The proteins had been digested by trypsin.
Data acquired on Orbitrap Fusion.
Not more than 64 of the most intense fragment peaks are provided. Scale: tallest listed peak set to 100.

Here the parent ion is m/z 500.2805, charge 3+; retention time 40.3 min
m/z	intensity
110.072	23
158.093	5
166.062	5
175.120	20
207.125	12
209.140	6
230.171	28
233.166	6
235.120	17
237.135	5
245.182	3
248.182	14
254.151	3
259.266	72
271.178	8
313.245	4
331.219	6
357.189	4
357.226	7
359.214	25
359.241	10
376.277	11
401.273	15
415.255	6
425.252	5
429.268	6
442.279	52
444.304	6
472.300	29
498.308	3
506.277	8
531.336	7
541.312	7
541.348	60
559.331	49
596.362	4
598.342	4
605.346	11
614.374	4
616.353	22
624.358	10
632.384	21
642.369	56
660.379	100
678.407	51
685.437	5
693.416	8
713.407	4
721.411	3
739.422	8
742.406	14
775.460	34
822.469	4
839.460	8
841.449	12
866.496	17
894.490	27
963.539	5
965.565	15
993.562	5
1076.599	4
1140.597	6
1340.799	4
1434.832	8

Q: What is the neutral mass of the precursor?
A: 1497.820 Da, calculated as (m/z − 1.00728) × 3.

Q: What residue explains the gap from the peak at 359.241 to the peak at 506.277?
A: The separation is 147.036, consistent with methionine (M) with oxidation at residue mass 147.035.

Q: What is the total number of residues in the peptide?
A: Number of residues: 11.

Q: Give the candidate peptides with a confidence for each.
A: {"(+229.16)-ELSTPHVM(+15.99)ALR": "99%"}

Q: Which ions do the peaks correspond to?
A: 175.120 is y1, 359.241 is y3, 506.277 is y4, 605.346 is y5, 742.406 is y6, 839.460 is y7, 359.214 is b1, 472.300 is b2, 559.331 is b3, 660.379 is b4, 894.490 is b6, 993.562 is b7, 1140.597 is b8, 158.093 is y1-NH3, 271.178 is y2-NH3, 442.279 is y4-CH4SO, 541.348 is y5-CH4SO, 678.407 is y6-CH4SO, 775.460 is y7-CH4SO, 963.539 is y9-CH4SO, 642.369 is b4-H2O, 739.422 is b5-H2O, 1076.599 is b8-CH4SO, 331.219 is a1, 444.304 is a2, 531.336 is a3, 632.384 is a4, 866.496 is a6, 965.565 is a7, 207.125 is internal PH-CO, 209.140 is internal HV-CO, 235.120 is internal PH, 237.135 is internal HV, 110.072 is immonium H, 230.171 is tag ion

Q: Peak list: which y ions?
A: y1, y3, y4, y5, y6 and y7.

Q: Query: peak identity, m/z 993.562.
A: The signal at m/z 993.562 corresponds to b7, namely the first 7 residues (ELSTPHV), charge 1+.

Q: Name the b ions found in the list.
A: b1, b2, b3, b4, b6, b7 and b8.

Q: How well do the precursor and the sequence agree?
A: The mass error is +1.4 ppm, as the calculated m/z is 500.2798.